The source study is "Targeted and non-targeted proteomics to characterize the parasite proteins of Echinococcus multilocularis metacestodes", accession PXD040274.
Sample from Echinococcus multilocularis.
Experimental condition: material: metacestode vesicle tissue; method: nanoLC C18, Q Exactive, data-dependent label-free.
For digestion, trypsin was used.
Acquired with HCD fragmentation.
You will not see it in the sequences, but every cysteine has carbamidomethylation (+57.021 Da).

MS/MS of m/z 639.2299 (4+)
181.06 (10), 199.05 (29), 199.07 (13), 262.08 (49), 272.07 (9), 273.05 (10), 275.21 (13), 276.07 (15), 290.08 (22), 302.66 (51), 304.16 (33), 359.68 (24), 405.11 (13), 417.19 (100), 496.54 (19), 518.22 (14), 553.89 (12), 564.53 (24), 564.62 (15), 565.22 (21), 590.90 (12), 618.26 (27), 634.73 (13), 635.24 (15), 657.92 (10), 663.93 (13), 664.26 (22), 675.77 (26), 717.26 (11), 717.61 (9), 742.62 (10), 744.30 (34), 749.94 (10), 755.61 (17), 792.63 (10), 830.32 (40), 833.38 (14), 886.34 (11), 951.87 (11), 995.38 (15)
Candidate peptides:
1. CEDCSNEGDHDAESDDREEER, probability 99%
Chemical formula: C93H140N32O49S2 | Calculated monoisotopic mass: 2552.8888 Da | Mass error: +0.7 ppm | Intensity explained: 68% | Bonds covered: 12 of 20 | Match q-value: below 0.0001 | Neutral mass: 2552.890 Da | Order taken from the database: C1-E2, N6-E7, G8-D9, A12-E13, S14-D15, R17-E19, E20-R21
Annotation:
- 304.16: y2+
- 359.68: y5++
- 833.38: y6+
- 417.19: y6++
- 518.22: y8++
- 618.26: y10++
- 675.77: y11++
- 744.30: y12++
- 496.54: y12+++
- 830.32: y14++
- 553.89: y14+++
- 951.87: y16++
- 995.38: y17++
- 663.93: y17+++
- 717.26: y18+++
- 755.61: y19+++
- 290.08: b2+
- 405.11: b3+
- 886.34: y15-NH3++
- 272.07: b2-H2O+
- 262.08: a2+
- 634.73: prec-H2O++++
- 276.07: internal DC
- 664.26: y17+++ isotope